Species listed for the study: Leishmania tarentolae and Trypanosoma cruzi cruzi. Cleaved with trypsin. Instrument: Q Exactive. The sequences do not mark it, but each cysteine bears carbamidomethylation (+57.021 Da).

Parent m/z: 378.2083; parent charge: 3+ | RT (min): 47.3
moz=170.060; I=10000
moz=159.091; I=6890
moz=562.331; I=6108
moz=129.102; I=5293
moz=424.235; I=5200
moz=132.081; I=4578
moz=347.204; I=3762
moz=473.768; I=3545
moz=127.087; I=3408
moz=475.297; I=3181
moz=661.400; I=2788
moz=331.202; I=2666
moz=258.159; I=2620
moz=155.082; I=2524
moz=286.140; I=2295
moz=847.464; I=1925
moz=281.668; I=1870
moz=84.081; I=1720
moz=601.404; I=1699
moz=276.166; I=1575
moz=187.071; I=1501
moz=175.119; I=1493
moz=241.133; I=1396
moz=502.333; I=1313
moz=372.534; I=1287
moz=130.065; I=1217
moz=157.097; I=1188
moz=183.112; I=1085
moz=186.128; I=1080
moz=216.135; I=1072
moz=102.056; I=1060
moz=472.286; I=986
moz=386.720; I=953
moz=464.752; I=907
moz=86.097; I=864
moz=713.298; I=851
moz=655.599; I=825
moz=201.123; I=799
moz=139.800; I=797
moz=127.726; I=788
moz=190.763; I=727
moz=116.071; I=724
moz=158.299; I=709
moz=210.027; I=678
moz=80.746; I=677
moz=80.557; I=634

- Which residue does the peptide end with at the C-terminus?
  Arginine, written R.

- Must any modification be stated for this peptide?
  None.

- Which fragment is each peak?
  84.081 [imm. K-NH3], 102.056 [imm. E], 129.102 [VG-CO internal], 157.097 [VG internal], 159.091 [imm. W], 175.119 [y1], 187.071 [GE internal], 216.135 [SK internal], 258.159 [a2], 276.166 [y2], 281.668 [y5 2+], 286.140 [VGE internal], 331.202 [y6 2+], 347.204 [y3], 372.534 [parent-NH3 3+], 386.720 [y7-H2O 2+], 424.235 [y8 2+], 473.768 [y9 2+], 475.297 [y4], 562.331 [y5], 661.400 [y6], 847.464 [y8]

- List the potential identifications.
  WVGEVSKATR [confident, 99%]

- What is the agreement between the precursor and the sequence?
  -0.5 ppm, based on a calculated m/z of 378.2085.